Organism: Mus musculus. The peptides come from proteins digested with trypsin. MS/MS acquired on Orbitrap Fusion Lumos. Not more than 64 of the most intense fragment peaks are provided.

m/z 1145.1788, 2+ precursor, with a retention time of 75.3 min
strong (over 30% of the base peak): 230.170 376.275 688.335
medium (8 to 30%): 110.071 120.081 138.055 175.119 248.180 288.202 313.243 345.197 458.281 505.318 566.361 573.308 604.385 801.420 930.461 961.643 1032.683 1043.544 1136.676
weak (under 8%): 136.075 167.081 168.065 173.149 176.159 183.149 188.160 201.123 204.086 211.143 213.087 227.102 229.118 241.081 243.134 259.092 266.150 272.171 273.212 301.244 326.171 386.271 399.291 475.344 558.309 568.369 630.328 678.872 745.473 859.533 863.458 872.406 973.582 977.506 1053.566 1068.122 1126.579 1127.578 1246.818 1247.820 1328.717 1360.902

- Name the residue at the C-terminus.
  The residue is lysine (K).

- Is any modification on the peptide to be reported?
  Yes. Present: a TMT 6/10/11-plex tag on the N-terminus, a TMT 6/10/11-plex tag on K11 and a TMT 6/10/11-plex tag on K14.

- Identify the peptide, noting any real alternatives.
  [TMT6plex]-DIDDLELTLAK[TMT6plex]VEK[TMT6plex], high

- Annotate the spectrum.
  201.123 (internal ID-CO), 229.118 (internal ID), 230.170 (cleaved tag), 243.134 (internal LE), 345.197 (b_1), 376.275 (y_1), 458.281 (b_2), 505.318 (y_2), 573.308 (b_3), 604.385 (y_3), 688.335 (b_4), 801.420 (b_5), 930.461 (b_6), 961.643 (y_4), 1032.683 (y_5), 1043.544 (b_7), 1126.579 (b_8-H2O), 1127.578 (b_8-H2O+i), 1136.676 (precursor-NH3²⁺), 1246.818 (y_7), 1247.820 (y_7+i), 1328.717 (b_10)

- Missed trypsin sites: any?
  Count: 1. Location: after K11.